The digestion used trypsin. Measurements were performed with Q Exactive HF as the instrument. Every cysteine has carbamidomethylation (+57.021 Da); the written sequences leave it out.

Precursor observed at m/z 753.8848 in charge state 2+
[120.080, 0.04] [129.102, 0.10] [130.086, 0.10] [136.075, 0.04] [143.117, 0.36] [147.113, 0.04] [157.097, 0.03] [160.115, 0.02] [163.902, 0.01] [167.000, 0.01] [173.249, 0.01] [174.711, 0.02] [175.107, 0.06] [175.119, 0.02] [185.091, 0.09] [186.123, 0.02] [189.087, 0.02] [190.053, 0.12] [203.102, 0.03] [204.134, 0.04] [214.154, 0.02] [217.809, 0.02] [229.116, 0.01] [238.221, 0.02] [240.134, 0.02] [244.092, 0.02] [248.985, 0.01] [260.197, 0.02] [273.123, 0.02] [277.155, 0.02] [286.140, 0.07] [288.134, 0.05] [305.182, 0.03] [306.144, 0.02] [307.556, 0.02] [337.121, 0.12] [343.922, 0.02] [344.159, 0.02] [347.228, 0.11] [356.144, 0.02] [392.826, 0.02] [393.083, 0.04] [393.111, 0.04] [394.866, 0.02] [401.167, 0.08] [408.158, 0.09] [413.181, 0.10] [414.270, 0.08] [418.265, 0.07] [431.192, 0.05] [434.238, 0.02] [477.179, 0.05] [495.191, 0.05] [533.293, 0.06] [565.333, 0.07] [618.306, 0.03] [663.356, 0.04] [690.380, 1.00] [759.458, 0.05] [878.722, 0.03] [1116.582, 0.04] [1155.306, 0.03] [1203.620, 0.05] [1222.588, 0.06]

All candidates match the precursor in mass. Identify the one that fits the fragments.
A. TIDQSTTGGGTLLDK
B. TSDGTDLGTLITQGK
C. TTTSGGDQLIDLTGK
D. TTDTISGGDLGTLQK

Best fit: C
Looking at matched b and y ions, we get 1 for A, 3 for B, 9 for C and 2 for D.

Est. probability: 99%
Ions assigned: 129.102 [y1-18]; 130.086 [y1-17]; 147.113 [y1]; 175.107 [a2]; 185.091 [b2-18]; 186.123 [y2-18]; 203.102 [b2]; 204.134 [y2]; 286.140 [b3-18]; 305.182 [y3]; 418.265 [y4]; 533.293 [y5]; 759.458 [y7]; 1116.582 [y11]; 1203.620 [y12]